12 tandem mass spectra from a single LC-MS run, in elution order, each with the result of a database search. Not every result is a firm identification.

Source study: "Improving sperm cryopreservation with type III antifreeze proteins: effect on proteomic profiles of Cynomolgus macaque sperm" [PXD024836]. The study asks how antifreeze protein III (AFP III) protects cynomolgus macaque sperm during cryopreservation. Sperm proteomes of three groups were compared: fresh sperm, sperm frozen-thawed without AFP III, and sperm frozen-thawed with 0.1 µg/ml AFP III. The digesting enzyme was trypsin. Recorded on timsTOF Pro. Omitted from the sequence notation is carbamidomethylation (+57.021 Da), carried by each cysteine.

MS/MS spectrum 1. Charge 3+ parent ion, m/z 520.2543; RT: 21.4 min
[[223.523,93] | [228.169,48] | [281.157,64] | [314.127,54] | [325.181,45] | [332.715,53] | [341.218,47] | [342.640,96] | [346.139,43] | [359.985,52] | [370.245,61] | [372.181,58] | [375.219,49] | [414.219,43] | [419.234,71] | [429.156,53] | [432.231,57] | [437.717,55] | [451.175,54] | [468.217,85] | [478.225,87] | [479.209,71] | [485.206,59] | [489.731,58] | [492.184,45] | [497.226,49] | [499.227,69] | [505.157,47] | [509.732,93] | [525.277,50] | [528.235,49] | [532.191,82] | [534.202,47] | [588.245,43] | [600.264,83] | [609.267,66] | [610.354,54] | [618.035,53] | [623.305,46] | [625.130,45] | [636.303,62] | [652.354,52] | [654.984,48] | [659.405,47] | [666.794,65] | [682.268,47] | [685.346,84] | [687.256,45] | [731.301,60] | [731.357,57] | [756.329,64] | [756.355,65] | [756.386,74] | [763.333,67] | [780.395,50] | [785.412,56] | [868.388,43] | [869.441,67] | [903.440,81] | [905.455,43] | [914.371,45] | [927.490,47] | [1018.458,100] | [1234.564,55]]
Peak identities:
ion	m/z
b2	228.169
b8 2+	437.717
y10-NH3 2+	609.267
y5	685.346
y6	756.386
y7	903.440
y8	1018.458
y10	1234.564
Possible identities:
1. VKPTDDFAHEMIR, probability 90%
Elemental formula: C68H107N19O21S
Error: -12.7 ppm

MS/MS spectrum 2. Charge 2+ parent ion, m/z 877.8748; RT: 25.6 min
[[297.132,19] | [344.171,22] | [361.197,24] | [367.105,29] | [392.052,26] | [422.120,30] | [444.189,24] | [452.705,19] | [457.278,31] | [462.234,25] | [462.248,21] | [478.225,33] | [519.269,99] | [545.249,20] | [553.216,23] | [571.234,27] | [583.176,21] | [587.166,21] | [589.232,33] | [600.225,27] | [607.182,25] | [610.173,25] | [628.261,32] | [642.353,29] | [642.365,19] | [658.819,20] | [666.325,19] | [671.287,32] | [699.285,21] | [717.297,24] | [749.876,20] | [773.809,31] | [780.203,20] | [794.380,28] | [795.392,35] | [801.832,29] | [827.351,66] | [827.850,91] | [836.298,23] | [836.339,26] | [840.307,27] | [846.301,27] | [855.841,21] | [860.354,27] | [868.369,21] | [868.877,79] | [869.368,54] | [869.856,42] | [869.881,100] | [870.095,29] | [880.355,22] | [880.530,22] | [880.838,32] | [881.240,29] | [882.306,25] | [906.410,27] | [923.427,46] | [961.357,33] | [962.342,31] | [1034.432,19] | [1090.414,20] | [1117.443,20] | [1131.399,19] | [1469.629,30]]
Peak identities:
ion	m/z
y2-NH3	344.171
y2	361.197
y3	462.248
y4	519.269
b6-H2O	571.234
b6	589.232
y5	666.325
b7-H2O	699.285
b7	717.297
y6	794.380
y14 2+	827.351
y14 2+ iso1	827.850
prec-H2O 2+	868.877
prec-NH3 2+	869.368
y7-NH3	906.410
y7	923.427
b9	961.357
y12	1469.629
Possible identities:
1. TPSSDTQDEQFGTWR, probability 99%
Elemental formula: C74H107N21O29
Error: -11.0 ppm

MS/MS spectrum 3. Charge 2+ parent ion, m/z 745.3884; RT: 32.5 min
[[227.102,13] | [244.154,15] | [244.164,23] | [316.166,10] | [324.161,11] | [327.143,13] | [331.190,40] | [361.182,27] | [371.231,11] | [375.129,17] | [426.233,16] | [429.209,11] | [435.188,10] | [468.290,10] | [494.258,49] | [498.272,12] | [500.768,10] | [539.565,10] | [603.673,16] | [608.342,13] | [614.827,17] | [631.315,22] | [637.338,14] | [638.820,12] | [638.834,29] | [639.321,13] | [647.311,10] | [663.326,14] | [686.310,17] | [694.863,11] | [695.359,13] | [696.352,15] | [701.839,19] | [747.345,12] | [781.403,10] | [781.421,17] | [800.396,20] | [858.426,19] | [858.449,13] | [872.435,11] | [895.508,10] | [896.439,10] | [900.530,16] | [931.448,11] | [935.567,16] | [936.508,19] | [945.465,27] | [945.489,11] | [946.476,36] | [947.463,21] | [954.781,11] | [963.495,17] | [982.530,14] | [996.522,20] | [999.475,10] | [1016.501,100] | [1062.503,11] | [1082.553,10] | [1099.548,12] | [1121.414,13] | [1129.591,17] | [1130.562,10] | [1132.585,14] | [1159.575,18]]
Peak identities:
ion	m/z
y3	331.190
b3	361.182
y4	494.258
y5	631.315
y11 2+	638.834
b12-H2O 2+	663.326
y7	858.449
y8	945.489
b9	996.522
y9-NH3	999.475
y9	1016.501
y10	1129.591
b10	1159.575
Possible identities:
1. VNFLASNIHYPSK, probability 99%
Elemental formula: C69H104N18O19
Error: -6.9 ppm

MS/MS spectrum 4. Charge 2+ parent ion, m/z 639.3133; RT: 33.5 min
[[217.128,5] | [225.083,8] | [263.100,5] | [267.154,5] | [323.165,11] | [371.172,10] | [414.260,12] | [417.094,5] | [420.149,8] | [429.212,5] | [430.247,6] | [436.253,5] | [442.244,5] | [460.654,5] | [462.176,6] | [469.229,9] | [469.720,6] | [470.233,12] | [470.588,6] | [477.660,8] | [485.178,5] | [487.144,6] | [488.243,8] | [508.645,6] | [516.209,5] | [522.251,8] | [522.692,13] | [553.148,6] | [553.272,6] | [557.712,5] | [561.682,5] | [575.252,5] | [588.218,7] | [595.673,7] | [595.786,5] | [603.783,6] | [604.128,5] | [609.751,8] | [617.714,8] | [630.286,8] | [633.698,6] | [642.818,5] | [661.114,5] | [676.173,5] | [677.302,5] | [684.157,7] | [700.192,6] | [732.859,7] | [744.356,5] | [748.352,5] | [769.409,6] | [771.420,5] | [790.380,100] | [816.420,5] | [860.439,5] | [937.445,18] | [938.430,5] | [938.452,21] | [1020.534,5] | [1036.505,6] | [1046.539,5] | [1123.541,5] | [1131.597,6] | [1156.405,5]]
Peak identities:
ion	m/z
b4-H2O	323.165
y8 2+	469.229
b5-H2O	470.233
b5	488.243
y10-H2O 2+	553.272
b8	769.409
y7	790.380
y8	937.445
y8 iso1	938.452
y9	1036.505
y10	1123.541
Possible identities:
1. GPSVFPLASCSR, probability 90%
Elemental formula: C55H88N16O17S
Error: -8.9 ppm

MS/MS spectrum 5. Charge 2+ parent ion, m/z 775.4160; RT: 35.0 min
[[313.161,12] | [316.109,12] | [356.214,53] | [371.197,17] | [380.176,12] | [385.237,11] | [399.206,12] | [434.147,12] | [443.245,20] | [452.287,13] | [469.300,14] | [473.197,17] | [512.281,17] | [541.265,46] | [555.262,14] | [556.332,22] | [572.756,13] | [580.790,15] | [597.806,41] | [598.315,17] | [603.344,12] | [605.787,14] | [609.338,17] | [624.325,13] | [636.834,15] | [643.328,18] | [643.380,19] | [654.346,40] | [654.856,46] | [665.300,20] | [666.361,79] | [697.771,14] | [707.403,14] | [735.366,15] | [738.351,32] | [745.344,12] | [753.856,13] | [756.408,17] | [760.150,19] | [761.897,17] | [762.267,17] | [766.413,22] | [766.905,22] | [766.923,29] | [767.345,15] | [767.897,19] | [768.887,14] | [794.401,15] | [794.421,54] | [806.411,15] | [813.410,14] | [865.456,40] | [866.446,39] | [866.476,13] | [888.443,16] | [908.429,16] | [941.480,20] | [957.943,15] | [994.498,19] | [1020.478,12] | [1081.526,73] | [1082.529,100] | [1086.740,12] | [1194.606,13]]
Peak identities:
ion	m/z
b3	356.214
y3	399.206
int(LLSE)	443.245
b4	469.300
y4	512.281
y10 2+	541.265
b5	556.332
y11 2+	597.806
y5	609.338
y12 2+	654.346
y6	666.361
b7	756.408
prec-H2O 2+	766.413
prec-NH3 2+	766.905
y7	794.421
y8	865.456
b8-H2O	866.446
b9	941.480
y9	994.498
y10	1081.526
y11	1194.606
Possible identities:
1. ELLLSEAQGPLSHR, probability 99%
Elemental formula: C67H112N20O22
Error: -5.5 ppm

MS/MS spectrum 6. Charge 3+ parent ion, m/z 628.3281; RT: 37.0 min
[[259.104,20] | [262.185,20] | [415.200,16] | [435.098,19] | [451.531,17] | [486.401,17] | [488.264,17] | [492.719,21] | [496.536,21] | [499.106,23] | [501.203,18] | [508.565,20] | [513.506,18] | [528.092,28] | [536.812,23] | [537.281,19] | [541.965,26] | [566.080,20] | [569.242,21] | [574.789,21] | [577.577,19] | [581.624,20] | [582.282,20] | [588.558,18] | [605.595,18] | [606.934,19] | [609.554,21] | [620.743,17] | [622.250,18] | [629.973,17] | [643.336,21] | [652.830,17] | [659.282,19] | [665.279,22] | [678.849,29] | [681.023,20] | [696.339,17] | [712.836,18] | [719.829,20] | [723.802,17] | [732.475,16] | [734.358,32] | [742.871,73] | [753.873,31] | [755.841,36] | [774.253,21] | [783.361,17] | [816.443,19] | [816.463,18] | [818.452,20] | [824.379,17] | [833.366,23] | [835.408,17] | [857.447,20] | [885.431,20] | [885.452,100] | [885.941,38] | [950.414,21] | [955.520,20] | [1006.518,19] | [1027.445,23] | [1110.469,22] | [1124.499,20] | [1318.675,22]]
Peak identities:
ion	m/z
y13 2+	643.336
y14 2+	678.849
y15-NH3 2+	734.358
y15 2+	742.871
y9	816.463
y18 2+	885.452
Possible identities:
1. IGDLQAFQGHGSGNLAGLK, probability 90%
Elemental formula: C82H131N25O26
Error: -3.8 ppm

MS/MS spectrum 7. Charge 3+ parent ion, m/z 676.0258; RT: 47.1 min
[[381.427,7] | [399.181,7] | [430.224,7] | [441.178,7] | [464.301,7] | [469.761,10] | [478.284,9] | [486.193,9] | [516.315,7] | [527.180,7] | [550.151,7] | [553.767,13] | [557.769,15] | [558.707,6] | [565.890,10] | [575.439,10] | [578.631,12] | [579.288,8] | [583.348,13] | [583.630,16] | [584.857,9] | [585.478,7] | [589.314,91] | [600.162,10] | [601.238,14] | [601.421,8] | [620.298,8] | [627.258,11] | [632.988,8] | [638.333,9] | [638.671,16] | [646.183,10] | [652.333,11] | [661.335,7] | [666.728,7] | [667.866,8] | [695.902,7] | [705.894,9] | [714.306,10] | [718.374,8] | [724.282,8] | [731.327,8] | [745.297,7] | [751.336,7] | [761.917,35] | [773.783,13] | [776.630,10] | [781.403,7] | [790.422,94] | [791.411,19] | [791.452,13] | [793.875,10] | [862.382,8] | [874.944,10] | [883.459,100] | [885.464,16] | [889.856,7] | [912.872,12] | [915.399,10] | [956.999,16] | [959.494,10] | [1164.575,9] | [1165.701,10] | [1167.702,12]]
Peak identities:
ion	m/z
y9 2+	478.284
y5	516.315
y11 2+	583.348
y16 3+	589.314
y17 3+	638.333
y17 3+ iso1	638.671
y13-H2O 2+	695.902
y14 2+	761.917
y15 2+	790.422
b16-H2O 2+	874.944
y16 2+	883.459
y17 2+	956.999
y11	1165.701
Possible identities:
1. LFWGNQDPIRPVSQGALK, probability 90%
Elemental formula: C93H144N26O25
Error: -11.8 ppm

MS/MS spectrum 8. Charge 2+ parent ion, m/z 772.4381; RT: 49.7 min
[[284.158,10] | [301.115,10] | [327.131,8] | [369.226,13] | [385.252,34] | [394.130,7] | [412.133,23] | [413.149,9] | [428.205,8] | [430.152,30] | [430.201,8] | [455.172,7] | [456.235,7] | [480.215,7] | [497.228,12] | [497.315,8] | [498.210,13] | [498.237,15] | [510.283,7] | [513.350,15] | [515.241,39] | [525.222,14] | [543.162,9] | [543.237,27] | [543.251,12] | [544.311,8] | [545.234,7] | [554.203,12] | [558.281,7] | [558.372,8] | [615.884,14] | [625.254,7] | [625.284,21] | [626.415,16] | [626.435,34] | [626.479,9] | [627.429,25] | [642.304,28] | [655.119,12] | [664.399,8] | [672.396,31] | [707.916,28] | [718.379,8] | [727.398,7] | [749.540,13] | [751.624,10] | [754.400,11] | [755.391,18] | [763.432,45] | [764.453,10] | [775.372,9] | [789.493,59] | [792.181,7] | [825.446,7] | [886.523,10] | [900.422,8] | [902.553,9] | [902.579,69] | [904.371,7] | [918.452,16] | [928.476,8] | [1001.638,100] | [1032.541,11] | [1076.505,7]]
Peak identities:
ion	m/z
y3	385.252
b4	430.152
y4	513.350
a5	515.241
b5-H2O	525.222
b5	543.237
b6-NH3	625.284
y5	626.435
b6	642.304
y11 2+	672.396
y12 2+	707.916
a7	727.398
b7	755.391
prec-H2O 2+	763.432
y6	789.493
b8-H2O	900.422
y7	902.579
b8	918.452
y8	1001.638
Possible identities:
1. EANDIVLYLKPLR, probability 99%
Elemental formula: C71H118N18O20
Error: -9.9 ppm

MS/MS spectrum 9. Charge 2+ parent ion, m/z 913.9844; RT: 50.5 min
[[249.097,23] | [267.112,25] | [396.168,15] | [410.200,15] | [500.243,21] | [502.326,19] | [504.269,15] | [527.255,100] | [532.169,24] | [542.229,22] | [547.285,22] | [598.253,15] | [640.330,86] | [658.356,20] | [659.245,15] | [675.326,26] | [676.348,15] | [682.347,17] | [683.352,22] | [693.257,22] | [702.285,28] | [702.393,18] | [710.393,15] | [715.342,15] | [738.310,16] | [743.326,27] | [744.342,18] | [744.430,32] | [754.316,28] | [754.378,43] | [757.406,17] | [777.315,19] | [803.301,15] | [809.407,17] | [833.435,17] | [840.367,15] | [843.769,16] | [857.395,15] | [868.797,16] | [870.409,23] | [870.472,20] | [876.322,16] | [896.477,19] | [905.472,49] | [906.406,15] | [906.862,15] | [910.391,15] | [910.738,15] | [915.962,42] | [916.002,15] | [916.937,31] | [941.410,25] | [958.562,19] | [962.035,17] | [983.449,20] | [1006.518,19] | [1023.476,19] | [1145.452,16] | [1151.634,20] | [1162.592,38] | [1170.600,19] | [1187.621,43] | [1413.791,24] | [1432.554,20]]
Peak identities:
ion	m/z
b2-H2O	249.097
b3-H2O	396.168
y4	502.326
b4	527.255
b5	640.330
y6	744.430
b6	754.378
prec-NH3 2+	905.472
y8	958.562
y10-NH3	1170.600
y10	1187.621
y12	1413.791
Possible identities:
1. HEFILNDTLNQTIIR, probability 99%
Elemental formula: C81H131N23O25
Error: -7.9 ppm

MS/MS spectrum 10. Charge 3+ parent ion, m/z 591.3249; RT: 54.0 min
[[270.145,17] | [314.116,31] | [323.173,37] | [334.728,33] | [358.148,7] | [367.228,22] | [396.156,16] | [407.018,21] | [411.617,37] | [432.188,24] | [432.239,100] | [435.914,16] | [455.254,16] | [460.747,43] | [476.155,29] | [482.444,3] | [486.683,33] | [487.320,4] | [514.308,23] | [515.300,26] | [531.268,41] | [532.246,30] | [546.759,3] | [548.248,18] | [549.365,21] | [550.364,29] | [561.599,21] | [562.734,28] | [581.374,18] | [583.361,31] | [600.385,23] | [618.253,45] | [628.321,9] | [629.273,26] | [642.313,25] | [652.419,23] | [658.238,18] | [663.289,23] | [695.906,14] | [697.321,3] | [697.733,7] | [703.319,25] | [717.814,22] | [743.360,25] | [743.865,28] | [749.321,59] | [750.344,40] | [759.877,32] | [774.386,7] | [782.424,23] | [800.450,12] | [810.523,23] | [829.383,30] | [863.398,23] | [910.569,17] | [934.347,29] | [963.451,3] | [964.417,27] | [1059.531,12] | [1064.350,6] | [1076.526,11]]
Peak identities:
ion	m/z
y4	432.239
b5-H2O	581.374
y7	749.321
b8	910.569
y9	963.451
y10	1076.526
Possible identities:
1. LKPIFPLTLSDDPTSK, probability 90%
Elemental formula: C82H134N18O25
Error: -13.5 ppm

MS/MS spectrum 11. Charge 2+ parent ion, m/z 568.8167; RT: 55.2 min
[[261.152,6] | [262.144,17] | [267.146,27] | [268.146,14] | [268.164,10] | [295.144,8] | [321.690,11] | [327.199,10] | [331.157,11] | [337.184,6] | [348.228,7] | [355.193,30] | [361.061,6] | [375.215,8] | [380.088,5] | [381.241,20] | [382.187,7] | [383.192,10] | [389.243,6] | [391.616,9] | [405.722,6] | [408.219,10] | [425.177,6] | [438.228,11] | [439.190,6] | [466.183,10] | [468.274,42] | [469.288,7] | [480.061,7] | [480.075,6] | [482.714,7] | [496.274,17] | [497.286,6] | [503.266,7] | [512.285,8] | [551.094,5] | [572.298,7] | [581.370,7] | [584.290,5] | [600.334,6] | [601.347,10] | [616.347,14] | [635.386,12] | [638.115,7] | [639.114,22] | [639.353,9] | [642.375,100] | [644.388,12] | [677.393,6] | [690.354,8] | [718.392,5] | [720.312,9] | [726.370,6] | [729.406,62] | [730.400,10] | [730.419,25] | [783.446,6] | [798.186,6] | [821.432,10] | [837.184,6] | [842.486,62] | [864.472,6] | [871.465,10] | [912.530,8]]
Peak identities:
ion	m/z
y2	262.144
a2	267.146
int(PGL)	268.164
b2	295.144
y6 2+	321.690
int(LSPG)	355.193
y3	375.215
b3	408.219
int(PGLID)	496.274
y6	642.375
y7	729.406
y8	842.486
Possible identities:
1. FFLSPGLIDK, probability 90%
Elemental formula: C56H85N11O14
Error: -7.8 ppm

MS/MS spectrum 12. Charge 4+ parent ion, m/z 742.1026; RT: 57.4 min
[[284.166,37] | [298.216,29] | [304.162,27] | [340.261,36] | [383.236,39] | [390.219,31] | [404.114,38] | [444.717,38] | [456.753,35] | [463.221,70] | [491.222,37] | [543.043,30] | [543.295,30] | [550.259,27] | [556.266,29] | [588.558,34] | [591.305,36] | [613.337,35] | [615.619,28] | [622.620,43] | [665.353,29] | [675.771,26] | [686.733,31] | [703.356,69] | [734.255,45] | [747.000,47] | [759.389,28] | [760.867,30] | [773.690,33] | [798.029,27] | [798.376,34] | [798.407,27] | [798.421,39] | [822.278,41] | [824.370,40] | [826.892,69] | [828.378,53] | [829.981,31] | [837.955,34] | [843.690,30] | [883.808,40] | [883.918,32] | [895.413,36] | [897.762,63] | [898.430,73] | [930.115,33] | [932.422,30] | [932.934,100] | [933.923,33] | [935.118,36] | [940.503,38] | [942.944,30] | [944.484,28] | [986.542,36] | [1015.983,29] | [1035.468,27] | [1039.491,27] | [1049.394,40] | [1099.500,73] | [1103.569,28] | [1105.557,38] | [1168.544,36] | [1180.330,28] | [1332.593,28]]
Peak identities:
ion	m/z
y2	284.166
y3	383.236
b11-H2O 2+	591.305
y13 2+	703.356
y14 2+	760.867
y7-NH3	798.407
y17 2+	932.422
Possible identities:
1. YIANLGHGLYPDMDPEHVGAFVDAVHK, probability 60%